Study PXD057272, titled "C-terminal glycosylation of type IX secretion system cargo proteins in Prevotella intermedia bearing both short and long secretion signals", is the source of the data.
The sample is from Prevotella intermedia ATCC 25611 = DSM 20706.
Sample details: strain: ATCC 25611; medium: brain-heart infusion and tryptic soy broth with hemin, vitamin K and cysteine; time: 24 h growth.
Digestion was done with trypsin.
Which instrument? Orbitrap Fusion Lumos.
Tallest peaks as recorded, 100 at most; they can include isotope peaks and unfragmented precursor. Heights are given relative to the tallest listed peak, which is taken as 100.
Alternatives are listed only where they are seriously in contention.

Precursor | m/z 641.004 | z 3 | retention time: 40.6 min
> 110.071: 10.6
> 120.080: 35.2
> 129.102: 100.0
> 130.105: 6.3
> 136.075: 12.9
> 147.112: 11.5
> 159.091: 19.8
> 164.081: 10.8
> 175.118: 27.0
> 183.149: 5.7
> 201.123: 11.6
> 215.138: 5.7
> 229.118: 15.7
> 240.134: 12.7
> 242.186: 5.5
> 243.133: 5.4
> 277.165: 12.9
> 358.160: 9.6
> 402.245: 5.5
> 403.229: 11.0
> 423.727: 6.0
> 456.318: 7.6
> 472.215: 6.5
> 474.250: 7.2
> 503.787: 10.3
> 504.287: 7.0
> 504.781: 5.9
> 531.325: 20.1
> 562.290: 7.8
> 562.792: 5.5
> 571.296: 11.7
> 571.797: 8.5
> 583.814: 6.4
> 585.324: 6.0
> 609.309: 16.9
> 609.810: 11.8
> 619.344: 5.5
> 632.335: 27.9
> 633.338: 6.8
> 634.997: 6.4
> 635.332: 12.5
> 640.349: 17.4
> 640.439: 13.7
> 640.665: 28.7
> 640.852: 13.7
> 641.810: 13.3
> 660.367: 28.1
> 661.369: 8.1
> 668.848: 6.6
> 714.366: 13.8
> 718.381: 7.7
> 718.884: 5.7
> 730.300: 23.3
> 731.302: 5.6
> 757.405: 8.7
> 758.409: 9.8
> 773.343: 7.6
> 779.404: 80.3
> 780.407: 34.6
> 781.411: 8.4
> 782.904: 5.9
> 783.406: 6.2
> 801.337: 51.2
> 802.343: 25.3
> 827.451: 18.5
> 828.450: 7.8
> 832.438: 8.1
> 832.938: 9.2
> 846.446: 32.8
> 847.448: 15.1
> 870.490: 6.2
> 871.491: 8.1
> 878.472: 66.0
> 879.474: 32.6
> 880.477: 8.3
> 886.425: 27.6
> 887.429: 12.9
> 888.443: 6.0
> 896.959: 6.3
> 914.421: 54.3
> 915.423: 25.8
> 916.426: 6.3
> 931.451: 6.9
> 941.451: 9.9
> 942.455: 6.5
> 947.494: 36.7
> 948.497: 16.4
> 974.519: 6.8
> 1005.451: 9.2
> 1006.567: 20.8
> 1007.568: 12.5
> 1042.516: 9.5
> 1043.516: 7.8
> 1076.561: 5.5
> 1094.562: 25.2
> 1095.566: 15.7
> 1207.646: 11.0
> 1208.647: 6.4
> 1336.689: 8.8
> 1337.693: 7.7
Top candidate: KEVEVELFTWEKLDR
Conf.: 99%
Mods: none
Bonds covered: 13 of 14
Observed mass: 1919.990 Da
Order not fixed by the main ion series: L13-D14
Peak labels: imm(F) at 120.080 | imm(W) at 159.091 | y1 at 175.118 | b2-18 at 240.134 | int. EVE at 358.160 | y3 at 403.229 | y6^2+ at 423.727 | y7^2+ at 474.250 | y4 at 531.325 | b5 at 585.324 | prec-18^3+ at 634.997 | prec-17^3+ at 635.332 | y5 at 660.367 | y5 isotope at 661.369 | y10^2+ at 668.848 | b6 at 714.366 | y11^2+ at 718.381 | y11^2+ isotope at 718.884 | y12^2+ at 782.904 | y12^2+ isotope at 783.406 | b7 at 827.451 | b7 isotope at 828.450 | y13^2+ at 832.438 | y13^2+ isotope at 832.938 | y6 at 846.446 | y6 isotope at 847.448 | y14-17^2+ at 888.443 | y14^2+ at 896.959 | y7 at 947.494 | y7 isotope at 948.497 | b8 at 974.519 | y8-18 at 1076.561 | y8 at 1094.562 | y8 isotope at 1095.566 | y9 at 1207.646 | y9 isotope at 1208.647 | y10 at 1336.689 | y10 isotope at 1337.693
Probably mixed in: ERADEEAIKVFTENLR (3+, m/z 640.66): y3 at 402.245 | b4 at 472.215 | y5 at 632.335 | b6 at 730.300 | y6 at 779.404 | b7 at 801.337 | y7 at 878.472 | b8 at 914.421 | y8 at 1006.567 | b9 at 1042.516